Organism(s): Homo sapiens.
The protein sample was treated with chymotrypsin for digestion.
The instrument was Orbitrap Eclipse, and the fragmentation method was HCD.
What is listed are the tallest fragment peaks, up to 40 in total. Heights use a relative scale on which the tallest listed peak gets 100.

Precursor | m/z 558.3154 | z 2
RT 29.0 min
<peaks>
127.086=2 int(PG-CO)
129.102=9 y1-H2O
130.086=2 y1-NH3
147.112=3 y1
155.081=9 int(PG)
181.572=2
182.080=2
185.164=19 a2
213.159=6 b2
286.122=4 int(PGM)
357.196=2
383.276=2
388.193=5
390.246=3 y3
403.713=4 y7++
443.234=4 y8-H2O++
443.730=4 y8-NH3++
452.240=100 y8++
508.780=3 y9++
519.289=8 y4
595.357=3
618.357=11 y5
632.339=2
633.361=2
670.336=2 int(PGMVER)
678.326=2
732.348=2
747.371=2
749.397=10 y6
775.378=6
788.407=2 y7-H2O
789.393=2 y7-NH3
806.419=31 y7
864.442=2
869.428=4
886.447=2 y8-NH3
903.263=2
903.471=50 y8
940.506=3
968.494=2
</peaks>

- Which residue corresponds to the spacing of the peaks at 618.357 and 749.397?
  The two peaks differ by 131.040; this matches methionine (M), residue mass 131.040.

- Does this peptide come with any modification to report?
  No reportable modification.

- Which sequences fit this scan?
  1. VLPGMVERSK, 99%

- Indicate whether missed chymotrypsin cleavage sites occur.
  None.